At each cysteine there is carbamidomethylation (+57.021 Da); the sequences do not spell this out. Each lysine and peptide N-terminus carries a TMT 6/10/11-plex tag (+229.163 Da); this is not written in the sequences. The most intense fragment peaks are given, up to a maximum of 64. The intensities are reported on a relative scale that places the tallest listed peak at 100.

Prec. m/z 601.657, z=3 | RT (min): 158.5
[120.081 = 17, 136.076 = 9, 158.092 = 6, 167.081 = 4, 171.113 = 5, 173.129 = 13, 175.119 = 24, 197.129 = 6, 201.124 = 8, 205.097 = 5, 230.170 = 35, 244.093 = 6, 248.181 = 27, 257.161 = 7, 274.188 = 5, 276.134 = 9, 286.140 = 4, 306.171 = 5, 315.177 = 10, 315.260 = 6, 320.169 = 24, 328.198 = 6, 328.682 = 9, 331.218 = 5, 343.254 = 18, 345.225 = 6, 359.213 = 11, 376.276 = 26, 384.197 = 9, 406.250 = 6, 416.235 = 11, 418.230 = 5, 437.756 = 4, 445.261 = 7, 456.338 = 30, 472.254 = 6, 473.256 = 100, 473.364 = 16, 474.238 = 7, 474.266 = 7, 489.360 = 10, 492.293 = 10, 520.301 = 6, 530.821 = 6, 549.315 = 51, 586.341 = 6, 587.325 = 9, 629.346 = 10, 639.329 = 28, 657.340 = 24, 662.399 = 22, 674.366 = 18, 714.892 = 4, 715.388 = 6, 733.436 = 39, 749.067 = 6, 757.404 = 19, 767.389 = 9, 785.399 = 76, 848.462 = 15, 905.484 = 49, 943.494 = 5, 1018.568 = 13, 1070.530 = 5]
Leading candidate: EGGPSQIGDALGFAVR (0.99)
Modifications: only the fixed ones; Calculated monoisotopic mass: 1801.9526 Da; Cleavages seen: 14 of 15
Peak labels: 175.12 is y1; 274.19 is y2; 345.23 is y3; 492.29 is y4; 549.32 is y5; 662.40 is y6; 733.44 is y7; 848.46 is y8; 905.48 is y9; 1018.57 is y10; 359.21 is b1; 416.24 is b2; 473.26 is b3; 657.34 is b5; 785.40 is b6; 1070.53 is b9; 158.09 is y1-NH3; 257.16 is y2-NH3; 328.20 is y3-NH3; 639.33 is b5-H2O; 767.39 is b6-H2O; 331.22 is a1; 445.26 is a3; 629.35 is a5; 757.40 is a6; 171.11 is int(IG); 205.10 is int(GF); 244.09 is int(GDA); 276.13 is int(GFA); 286.14 is int(IGD); 120.08 is immonium F; 230.17 is tag ion

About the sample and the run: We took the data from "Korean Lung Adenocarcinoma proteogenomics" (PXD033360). This sample is of Homo sapiens origin. Sample conditions: material: lung tissue; clinical group: never-smoker lung adenocarcinoma without EGFR or ALK alteration; extract: tryptic peptides, high-pH reversed-phase fraction, global proteome; fraction: 15. Proteolysis: trypsin. Peptides were fragmented with HCD and the spectra were recorded on Q Exactive.